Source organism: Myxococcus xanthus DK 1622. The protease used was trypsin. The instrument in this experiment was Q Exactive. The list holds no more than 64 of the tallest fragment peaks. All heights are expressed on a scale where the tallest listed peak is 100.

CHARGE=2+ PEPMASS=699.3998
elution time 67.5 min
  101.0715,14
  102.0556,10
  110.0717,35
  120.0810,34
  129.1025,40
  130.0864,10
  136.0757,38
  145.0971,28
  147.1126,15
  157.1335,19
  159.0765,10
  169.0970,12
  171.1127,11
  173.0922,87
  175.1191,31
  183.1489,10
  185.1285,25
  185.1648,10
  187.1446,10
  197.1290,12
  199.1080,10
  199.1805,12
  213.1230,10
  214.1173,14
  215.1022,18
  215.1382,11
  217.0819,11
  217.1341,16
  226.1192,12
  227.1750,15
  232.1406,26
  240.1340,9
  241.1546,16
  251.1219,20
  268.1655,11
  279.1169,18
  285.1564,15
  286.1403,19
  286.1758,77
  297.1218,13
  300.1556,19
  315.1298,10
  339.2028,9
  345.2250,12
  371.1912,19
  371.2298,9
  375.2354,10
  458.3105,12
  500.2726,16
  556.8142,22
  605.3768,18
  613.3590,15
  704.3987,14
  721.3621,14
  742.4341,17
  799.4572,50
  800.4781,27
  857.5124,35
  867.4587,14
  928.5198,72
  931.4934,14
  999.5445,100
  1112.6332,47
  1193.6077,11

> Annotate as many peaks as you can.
[(175.1191, "y1"), (232.1406, "y2"), (345.2250, "y3"), (458.3105, "y4"), (605.3768, "y5"), (742.4341, "y6"), (799.4572, "y7"), (999.5445, "y9"), (500.2726, "y9++"), (556.8142, "y10++"), (613.3590, "y11++"), (173.0922, "b2"), (286.1758, "b3"), (268.1655, "b3-H2O"), (145.0971, "a2"), (157.1335, "internal AL-CO"), (171.1127, "internal IG"), (185.1285, "internal AL"), (199.1805, "internal LL-CO"), (227.1750, "internal LL"), (371.1912, "internal LAEG"), (102.0556, "E immonium"), (110.0717, "H immonium"), (120.0810, "F immonium")]

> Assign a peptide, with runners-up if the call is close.
TALLAEGHFLIGR - 99%